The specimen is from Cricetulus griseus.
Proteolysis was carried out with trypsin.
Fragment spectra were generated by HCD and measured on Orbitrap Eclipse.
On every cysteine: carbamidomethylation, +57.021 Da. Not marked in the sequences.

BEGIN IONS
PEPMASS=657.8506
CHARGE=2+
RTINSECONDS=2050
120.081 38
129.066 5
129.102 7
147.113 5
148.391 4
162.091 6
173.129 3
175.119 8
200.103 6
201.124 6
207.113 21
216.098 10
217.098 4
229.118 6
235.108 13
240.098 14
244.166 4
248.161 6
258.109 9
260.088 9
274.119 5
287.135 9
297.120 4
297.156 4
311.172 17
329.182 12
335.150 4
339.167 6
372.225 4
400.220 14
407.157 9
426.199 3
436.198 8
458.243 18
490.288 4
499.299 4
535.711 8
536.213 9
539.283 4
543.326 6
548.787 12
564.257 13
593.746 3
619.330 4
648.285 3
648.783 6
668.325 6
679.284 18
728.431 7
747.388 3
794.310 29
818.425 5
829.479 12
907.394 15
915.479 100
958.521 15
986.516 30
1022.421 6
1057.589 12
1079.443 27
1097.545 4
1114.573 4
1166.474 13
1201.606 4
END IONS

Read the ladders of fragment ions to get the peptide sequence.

Precursor (2+) at m/z 657.8506: neutral mass 1313.687 Da.

y series read C-terminus first; origin at water plus a proton (19.018):
y1 147.113: +128.095 = K
y2 248.161: +101.048 = T
y4 490.288: +242.127 = a mass that would fit E + L/I, or K + N
y5 619.330: +129.042 = E
y6 747.388: +128.058 = Q
y7 818.425: +71.037 = A
y8 915.479: +97.054 = P
y9 986.516: +71.037 = A
y10 1114.573: +128.057 = Q
y11 1201.606: +87.033 = S
The gap from the last y ion to the whole peptide (MH+) is 113.09, which corresponds to L/I

We read the b series from the N-terminus, starting from a proton (1.007):
b2 201.124: +200.117 = a mass that would fit L/I + S, or T + V
b3 329.182: +128.058 = Q
b4 400.220: +71.038 = A

Partial sequence: LSQAPAQE[242.127 Da]TK. Read L as L or I.

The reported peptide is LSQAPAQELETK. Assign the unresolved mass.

Gap 242.127 -> LE (242.127)
The peptide's calculated mass is 1313.683 Da.

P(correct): 99%
Peak annotations:
129.102 → y(1)-H2O
147.113 → y(1)
173.129 → a(2)
201.124 → b(2)
248.161 → y(2)
287.135 → internal SQA
297.156 → internal QAP
311.172 → b(3)-H2O
329.182 → b(3)
372.225 → a(4)
400.220 → b(4)
426.199 → internal PAQE
458.243 → y(8)²⁺
490.288 → y(4)
539.283 → internal PAQEL
548.787 → y(10)-H2O²⁺
619.330 → y(5)
668.325 → internal PAQELE
747.388 → y(6)
818.425 → y(7)
915.479 → y(8)
986.516 → y(9)
1097.545 → y(10)-NH3
1114.573 → y(10)
1201.606 → y(11)
Probable second peptide in the scan: FSGDLDDQTCR [z=2] - y(1) 175.119, b(2) 235.108, y(2) 335.150, b(4) 407.157, y(3) 436.198, y(4) 564.257, y(5) 679.284, y(6) 794.310, y(7) 907.394, y(8) 1022.421, y(9) 1079.443, y(10) 1166.474